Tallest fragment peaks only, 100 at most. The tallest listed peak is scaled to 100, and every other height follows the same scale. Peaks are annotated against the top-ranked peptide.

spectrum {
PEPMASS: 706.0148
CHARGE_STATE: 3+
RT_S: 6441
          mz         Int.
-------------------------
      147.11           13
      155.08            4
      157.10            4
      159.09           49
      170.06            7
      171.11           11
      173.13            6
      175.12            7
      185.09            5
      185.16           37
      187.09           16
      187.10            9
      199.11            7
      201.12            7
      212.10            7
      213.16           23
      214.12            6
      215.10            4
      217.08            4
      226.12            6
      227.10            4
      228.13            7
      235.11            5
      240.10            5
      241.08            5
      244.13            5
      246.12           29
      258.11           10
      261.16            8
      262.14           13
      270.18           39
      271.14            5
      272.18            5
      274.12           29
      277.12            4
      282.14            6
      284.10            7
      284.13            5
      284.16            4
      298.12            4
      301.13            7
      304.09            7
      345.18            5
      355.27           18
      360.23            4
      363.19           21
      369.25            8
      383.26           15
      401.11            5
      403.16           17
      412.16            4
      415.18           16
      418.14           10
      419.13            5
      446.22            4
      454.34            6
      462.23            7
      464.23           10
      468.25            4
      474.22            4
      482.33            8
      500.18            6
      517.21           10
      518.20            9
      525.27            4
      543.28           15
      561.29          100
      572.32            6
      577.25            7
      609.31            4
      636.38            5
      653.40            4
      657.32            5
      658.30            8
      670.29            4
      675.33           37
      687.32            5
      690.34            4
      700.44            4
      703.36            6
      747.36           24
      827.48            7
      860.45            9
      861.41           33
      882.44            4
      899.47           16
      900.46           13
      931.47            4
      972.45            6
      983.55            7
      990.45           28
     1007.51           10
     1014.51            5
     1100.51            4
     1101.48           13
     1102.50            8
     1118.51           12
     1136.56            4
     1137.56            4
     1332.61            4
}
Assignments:
147.11 y1 +K
262.14 y2 +D
363.19 y3 +T
464.23 y4 +T
561.29 y5 +P
675.33 y6 +N
861.41 y7 +W
990.45 y8 +E
1118.51 y9 +Q
1332.61 y11 +DV
213.16 b2 +LV
270.18 b3 +G
383.26 b4 +I
482.33 b5 +V
653.40 b7 +NG
899.47 b9 +MD
244.13 y2-H2O
345.18 y3-H2O
446.22 y4-H2O
543.28 y5-H2O
657.32 y6-H2O
658.30 y6-NH3
972.45 y8-H2O
1100.51 y9-H2O
1101.48 y9-NH3
636.38 b7-NH3
882.44 b9-NH3
185.16 a2
355.27 a4
454.34 a5
157.10 int. VG
171.11 int. GI
199.11 int. PT
212.10 int. NP
214.12 int. VN
215.10 int. DV
217.08 int. TD
228.13 int. VQ
240.10 int. QE-H2O
258.11 int. QE
271.14 int. VNG
301.13 int. WN
304.09 int. GMD
369.25 int. VGIV
403.16 int. GMDV
415.18 int. PTTD
418.14 int. NGMD
159.09 imm(W)
Matches: {"LVGIVNGMDVQEWNPTTDK": "99%"}
Modifications: none | Chemical formula: C92H146N24O31S | Theoretical neutral mass: 2115.0307 Da | Error: -3.8 ppm | Share of listed intensity explained: 65% | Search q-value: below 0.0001

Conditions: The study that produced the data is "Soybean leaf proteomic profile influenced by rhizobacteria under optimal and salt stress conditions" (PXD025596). organism=Glycine max. Conditions of this sample: material: leaf; setting: growth chamber, vermiculite; time: 28 days after planting. Enzyme used for proteolysis: trypsin. The instrument in this experiment was Q Exactive HF.